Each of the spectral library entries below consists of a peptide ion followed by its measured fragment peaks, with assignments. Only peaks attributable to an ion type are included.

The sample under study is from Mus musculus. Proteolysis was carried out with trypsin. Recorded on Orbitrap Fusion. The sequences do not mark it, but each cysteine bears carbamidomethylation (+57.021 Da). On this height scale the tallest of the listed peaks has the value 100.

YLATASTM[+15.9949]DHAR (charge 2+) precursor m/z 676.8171
> 136.076: 50 (Imm-Y)
> 249.159: 100 (a_2)
> 277.154: 67 (b_2)
> 348.189: 10 (b_3)
> 383.216: 34 (y_3)
> 417.180: 9 (y_7++)
> 581.281: 12 (y_5-CH4SO)
> 746.329: 13 (y_6)
> 769.358: 22 (y_7-CH4SO)
> 833.356: 31 (y_7)
> 840.397: 20 (y_8-CH4SO)
> 904.393: 25 (y_8)
> 941.442: 22 (y_9-CH4SO)
> 942.440: 26 (y_9-CH4SO isotope)
> 1005.450: 15 (y_9)
> 1012.479: 37 (y_10-CH4SO)
> 1059.469: 11 (y_10-NH3)
> 1076.495: 37 (y_10)
Certainty: very strong, 99%